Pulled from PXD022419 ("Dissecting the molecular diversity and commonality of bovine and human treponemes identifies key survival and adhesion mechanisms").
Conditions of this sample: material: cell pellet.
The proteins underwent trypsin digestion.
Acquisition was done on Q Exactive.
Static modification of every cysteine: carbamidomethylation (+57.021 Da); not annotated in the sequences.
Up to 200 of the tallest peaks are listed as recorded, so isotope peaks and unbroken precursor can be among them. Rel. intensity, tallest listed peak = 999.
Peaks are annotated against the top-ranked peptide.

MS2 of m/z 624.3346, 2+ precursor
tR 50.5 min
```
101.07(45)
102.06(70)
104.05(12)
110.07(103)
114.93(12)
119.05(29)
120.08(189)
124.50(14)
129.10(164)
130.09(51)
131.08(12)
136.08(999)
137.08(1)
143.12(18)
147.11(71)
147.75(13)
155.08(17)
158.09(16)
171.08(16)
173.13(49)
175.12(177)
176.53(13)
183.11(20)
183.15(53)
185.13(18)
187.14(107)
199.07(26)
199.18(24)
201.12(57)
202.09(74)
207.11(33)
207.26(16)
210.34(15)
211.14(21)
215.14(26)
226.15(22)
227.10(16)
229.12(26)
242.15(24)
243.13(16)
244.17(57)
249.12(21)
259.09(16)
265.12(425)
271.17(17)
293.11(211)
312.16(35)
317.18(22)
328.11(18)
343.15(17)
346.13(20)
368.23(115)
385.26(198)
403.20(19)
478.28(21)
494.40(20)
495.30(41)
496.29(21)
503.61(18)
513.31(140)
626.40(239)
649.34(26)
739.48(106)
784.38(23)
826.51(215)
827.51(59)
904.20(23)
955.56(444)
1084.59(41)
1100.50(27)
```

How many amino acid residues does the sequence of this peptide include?
10 amino acid residues.

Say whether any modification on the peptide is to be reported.
No, there is none to report.

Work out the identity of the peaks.
y1 +R 175.12, y3 +PI 385.26, y4 +Q 513.31, y5 +I 626.40, y6 +L 739.48, y7 +S 826.51, y8 +E 955.56, y8^2+ 478.28, y9 +E 1084.59, b2 +YE 293.11, y1-NH3 158.09, y2-NH3 271.17, y3-NH3 368.23, y4-H2O 495.30, y4-NH3 496.29, a2 265.12, internal SL-CO 173.13, internal SL-H2O 183.11, internal PI-CO 183.15, internal SL 201.12, internal PI 211.14, internal IQ 242.15, internal EES-H2O 328.11, internal EES 346.13, imm Q 101.07, imm E 102.06, imm Y 136.08, imm Y 13C 137.08

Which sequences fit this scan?
YEESLIQPIR - 0.99

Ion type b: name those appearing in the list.
b2.

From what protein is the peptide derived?
DUF4261 domain-containing protein (HMPREF9195_00199, A0AA87TH22, Treponema medium), residues 265 to 274.

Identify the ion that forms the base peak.
m/z 136.08 is labelled imm Y, which refers to the immonium ion of tyrosine.